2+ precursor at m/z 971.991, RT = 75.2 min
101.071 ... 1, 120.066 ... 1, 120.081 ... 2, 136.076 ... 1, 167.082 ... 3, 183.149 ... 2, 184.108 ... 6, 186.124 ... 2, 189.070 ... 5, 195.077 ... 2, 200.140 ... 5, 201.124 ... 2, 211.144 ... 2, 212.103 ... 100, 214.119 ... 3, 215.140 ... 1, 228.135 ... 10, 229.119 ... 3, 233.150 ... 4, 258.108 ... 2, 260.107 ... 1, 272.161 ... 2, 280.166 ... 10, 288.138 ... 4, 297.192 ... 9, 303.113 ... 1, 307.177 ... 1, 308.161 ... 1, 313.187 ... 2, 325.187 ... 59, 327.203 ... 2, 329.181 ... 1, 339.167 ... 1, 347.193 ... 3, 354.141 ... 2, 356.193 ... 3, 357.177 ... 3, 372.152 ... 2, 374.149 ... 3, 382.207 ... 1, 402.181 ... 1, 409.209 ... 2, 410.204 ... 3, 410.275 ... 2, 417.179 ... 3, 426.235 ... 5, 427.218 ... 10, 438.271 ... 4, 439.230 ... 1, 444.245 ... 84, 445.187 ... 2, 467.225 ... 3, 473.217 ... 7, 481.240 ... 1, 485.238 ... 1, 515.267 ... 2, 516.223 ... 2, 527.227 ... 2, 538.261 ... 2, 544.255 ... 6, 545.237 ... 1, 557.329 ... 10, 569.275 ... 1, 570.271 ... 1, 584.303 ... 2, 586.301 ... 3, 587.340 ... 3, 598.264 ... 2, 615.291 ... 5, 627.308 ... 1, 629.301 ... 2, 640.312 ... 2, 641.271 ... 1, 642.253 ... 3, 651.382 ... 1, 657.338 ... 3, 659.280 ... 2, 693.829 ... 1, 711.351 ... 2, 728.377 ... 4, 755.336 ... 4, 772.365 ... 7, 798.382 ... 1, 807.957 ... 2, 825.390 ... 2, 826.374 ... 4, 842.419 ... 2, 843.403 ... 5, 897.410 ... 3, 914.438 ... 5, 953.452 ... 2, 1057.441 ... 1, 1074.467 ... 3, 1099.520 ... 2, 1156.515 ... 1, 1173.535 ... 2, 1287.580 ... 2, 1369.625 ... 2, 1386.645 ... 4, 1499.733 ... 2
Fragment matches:
| m/z | ion |
|---|---|
| 101.071 | Imm-Q |
| 120.066 | y1 |
| 189.070 | b2 |
| 215.140 | y2-H2O |
| 233.150 | y2 |
| 288.138 | b3 |
| 303.113 | internal-AAC(+57.02) |
| 313.187 | internal-VNV |
| 325.187 | internal-IPN |
| 327.203 | internal-NVI |
| 329.181 | y3-H2O |
| 339.167 | internal-VEQ-H2O |
| 347.193 | y3 |
| 354.141 | internal-EQN-H2O |
| 356.193 | internal-QNL |
| 357.177 | internal-VEQ |
| 372.152 | internal-EQN |
| 374.149 | internal-C(+57.02)VN |
| 402.181 | internal-AAC(+57.02)V |
| 417.179 | b4 |
| 426.235 | y4-H2O |
| 427.218 | y4-NH3 |
| 438.271 | internal-IPNI |
| 444.245 | y4 |
| 445.187 | internal-AC(+57.02)VN |
| 473.217 | internal-C(+57.02)VNV |
| 485.238 | internal-EQNL |
| 527.227 | b5-H2O |
| 545.237 | b5 |
| 557.329 | y5 |
| 641.271 | b6-H2O |
| 642.253 | b6-NH3 |
| 659.280 | b6 |
| 755.336 | b7-NH3 |
| 772.365 | b7 |
| 825.390 | b8-H2O |
| 826.374 | b8-NH3 |
| 843.403 | b8 |
| 897.410 | b9-NH3 |
| 914.438 | b9 |
| 1057.441 | b10-NH3 |
| 1074.467 | b10 |
| 1156.515 | b11-NH3 |
| 1173.535 | b11 |
| 1287.580 | b12 |
| 1369.625 | b13-NH3 |
| 1386.645 | b13 |
| 1499.733 | b14 |
Suggested sequence: GMVEQNLAAC(+57.02)VNVIPNIT
Assignment confidence: 99%
Modified residues: carbamidomethylation on C10
Formula: C82H139N23O27S2
Calculated mass: 1941.9652 Da
Cleavages seen: 16 of 17
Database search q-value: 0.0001
Neutral mass: 1941.967 Da
Specificity: one end was not made by the enzyme

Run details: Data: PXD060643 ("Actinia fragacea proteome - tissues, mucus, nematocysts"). Sample: Actinia fragacea. The sample: extract: SDT buffer protein extract, trypsin digest. The protease used was trypsin. Instrument and fragmentation method: Q Exactive HF, HCD.